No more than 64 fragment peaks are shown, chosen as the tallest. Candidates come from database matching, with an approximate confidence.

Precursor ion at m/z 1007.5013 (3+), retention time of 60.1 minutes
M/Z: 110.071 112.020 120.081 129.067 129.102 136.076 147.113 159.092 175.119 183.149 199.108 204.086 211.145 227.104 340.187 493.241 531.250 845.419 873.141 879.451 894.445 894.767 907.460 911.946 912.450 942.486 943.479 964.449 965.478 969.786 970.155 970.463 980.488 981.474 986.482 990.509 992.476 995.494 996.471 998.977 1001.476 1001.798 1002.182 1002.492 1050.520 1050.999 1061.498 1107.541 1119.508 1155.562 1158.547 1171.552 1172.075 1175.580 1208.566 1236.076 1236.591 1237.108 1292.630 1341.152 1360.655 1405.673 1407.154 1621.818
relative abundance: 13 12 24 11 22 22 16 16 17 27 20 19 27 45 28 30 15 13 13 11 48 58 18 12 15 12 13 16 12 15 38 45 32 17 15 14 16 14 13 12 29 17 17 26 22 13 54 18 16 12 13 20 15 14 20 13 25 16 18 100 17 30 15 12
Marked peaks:
ion	m/z
y1	147.113
y4	493.241
y8	964.449
y9	1061.498
y9(2+)	531.250
y10	1208.566
y16(2+)	1001.476
y19(2+)	1171.552
y20(2+)	1236.076
y21(2+)	1292.630
y22(2+)	1341.152
y23(2+)	1405.673
b2	211.145
b3	340.187
b16(2+)	980.488
y1-H2O	129.102
y16-H2O(2+)	992.476
b9-NH3	1002.492
a2	183.149
internal PT	199.108
internal PE	227.104
imm. F	120.081
imm. Y	136.076
Top hit: IPEPIEENPYRPTYIFPENIDSQMK (probable, 90%)
Molecular formula: C137H206N32O43S; Theoretical neutral mass: 3019.4637 Da; Backbone bonds with an ion: 11 of 24; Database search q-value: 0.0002

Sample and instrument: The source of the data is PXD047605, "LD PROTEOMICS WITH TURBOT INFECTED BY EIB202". Organism(s): Scophthalmus maximus. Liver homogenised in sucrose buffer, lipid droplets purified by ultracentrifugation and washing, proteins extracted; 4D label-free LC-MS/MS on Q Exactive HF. Recorded for this sample: material: liver lipid droplets; time: 48 hours post-injection; treatment: PBS injection (control). Proteins were cut into peptides with trypsin. Fragmentation by HCD; spectra measured on Q Exactive HF.